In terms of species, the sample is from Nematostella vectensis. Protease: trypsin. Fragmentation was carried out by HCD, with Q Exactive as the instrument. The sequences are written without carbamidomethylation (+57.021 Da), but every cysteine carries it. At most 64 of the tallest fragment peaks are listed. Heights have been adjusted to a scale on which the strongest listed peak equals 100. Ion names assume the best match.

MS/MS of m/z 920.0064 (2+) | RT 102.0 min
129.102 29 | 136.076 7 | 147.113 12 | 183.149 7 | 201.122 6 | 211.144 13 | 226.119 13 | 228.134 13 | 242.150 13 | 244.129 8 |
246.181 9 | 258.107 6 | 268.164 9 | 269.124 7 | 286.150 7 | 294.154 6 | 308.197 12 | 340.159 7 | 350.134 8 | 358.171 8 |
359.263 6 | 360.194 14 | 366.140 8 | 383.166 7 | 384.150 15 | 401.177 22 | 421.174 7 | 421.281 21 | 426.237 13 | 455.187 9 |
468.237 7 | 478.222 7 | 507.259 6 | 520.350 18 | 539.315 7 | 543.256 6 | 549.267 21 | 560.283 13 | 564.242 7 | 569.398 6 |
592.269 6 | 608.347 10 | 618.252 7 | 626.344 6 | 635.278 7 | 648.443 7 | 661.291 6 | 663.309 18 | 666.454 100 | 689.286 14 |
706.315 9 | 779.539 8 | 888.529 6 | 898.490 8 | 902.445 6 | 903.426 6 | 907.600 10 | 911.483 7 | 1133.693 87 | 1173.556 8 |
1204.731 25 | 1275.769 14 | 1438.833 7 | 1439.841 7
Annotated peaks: {"147.113": "y(1) +K", "246.181": "y(2) +V", "359.263": "y(3) +L", "569.398": "y(5) +PL", "666.454": "y(6) +P", "779.539": "y(7) +L", "907.600": "y(9) +GA", "1133.693": "y(11) +PE", "1204.731": "y(12) +A", "1275.769": "y(13) +A", "1438.833": "y(14) +Y", "286.150": "b(2) +(carb)-NK", "401.177": "b(3) +D", "564.242": "b(4) +Y", "635.278": "b(5) +A", "706.315": "b(6) +A", "1173.556": "b(11)", "129.102": "y(1)-H2O", "269.124": "b(2)-NH3", "383.166": "b(3)-H2O", "384.150": "b(3)-NH3", "618.252": "b(5)-NH3", "689.286": "b(6)-NH3", "911.483": "parent-NH3(2+)", "183.149": "int. LP-CO", "211.144": "int. LP", "242.150": "int. GAL", "244.129": "int. KD", "258.107": "int. EGA", "308.197": "int. LPP", "350.134": "int. DYA", "421.174": "int. DYAA", "421.281": "int. LPPL", "520.350": "int. PPLLV", "136.076": "imm. Y", "1439.841": "y(14) iso1"}
Call: (carb)-NKDYAAPEGALPPLLVK - 0.85
Chemical formula: C84H135N21O25
Calculated monoisotopic mass: 1837.9938 Da
Precursor mass error: +2.4 ppm
Intensity explained: 69%
Bond coverage: 12 of 16
Protein's organism: Nematostella vectensis
Measured neutral mass: 1837.998 Da
Residues the ladder does not order: N1-K2, P7-E8, G9-A10, P13-L14